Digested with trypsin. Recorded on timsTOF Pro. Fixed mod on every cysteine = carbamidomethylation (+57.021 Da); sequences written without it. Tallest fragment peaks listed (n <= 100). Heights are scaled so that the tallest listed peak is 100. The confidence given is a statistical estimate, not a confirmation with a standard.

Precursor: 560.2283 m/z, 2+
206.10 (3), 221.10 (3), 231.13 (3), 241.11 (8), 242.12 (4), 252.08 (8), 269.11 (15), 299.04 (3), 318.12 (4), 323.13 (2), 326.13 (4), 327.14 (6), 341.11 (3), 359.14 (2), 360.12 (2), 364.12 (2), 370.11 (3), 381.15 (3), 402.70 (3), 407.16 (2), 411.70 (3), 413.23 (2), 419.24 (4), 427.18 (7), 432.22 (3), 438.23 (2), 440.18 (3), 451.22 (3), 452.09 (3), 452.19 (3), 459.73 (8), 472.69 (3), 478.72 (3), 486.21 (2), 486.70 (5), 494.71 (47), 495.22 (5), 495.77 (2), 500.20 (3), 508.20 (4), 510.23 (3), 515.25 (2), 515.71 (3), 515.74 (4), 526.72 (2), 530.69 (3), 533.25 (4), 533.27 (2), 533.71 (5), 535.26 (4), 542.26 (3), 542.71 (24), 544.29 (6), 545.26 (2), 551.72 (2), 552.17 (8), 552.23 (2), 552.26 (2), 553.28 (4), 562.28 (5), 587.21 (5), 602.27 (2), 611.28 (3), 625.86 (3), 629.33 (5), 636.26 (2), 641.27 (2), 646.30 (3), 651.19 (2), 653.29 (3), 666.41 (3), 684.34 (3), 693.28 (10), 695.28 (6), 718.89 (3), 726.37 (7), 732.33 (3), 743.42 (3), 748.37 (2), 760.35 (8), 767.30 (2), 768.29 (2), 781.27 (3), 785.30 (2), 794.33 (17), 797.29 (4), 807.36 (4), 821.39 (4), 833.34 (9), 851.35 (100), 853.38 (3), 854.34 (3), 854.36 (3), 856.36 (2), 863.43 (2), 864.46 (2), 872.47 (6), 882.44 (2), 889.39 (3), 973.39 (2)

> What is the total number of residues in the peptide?
Residue count: 9.

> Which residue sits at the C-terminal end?
R, arginine.

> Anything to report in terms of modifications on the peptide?
No.

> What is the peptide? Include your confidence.
MHGTCPTCR
Probability: 99%
Other possibilities: n/a

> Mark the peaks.
241.11: a2
269.11: b2
318.12: y2-17
326.13: b3
359.14: int TCP
427.18: b4
494.71: y8^2+
515.25: y4-18
533.25: y4
551.72: p-17^2+
587.21: b5
693.28: y5
767.30: b7-18
785.30: b7
794.33: y6
833.34: y7-18
851.35: y7

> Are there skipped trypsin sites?
Missed sites: 0.

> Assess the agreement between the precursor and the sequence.
The expected m/z is 560.2283, making the error +0.1 ppm.

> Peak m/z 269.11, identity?
m/z 269.11, ion b2, the first 2 residues (MH), charge 1+.